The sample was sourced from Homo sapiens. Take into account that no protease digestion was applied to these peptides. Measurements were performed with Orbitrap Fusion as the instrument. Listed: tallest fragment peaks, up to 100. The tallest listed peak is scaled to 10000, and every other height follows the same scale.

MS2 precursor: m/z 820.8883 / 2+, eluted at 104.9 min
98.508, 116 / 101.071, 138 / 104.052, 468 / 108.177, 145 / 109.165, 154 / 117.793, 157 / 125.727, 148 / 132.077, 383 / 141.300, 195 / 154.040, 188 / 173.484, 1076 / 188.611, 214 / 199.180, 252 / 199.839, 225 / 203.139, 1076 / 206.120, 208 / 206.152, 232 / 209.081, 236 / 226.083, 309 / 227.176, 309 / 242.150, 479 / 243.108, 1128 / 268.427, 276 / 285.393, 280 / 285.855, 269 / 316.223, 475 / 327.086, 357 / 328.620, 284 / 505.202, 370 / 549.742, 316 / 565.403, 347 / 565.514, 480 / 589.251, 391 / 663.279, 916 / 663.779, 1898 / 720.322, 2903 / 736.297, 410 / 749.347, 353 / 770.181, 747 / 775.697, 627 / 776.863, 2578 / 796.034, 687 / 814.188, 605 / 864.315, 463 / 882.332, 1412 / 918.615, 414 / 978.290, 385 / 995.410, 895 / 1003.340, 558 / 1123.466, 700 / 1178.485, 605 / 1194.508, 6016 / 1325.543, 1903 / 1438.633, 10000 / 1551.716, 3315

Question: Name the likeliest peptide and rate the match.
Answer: NQFDTEM(ox)LQAMILA
Conf.: secure
Alternative assignments: n/a

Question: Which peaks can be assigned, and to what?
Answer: imm Q 101.071; imm M 104.052; int(IL-CO) 199.180; y2 203.139; b2-NH3 226.083; int(IL) 227.176; int(LQ) 242.150; b2 243.108; y3 316.223; b4 505.202; b7-H2O 864.315; b7 882.332; b8 995.410; b9 1123.466; b10 1194.508; b11 1325.543; b12 1438.633; b13 1551.716

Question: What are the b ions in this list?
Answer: b2, b4, b7, b8, b9, b10, b11, b12 and b13.

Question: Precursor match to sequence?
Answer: Calculated m/z 820.8866 implies an error of +2.1 ppm.

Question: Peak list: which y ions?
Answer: y2 and y3.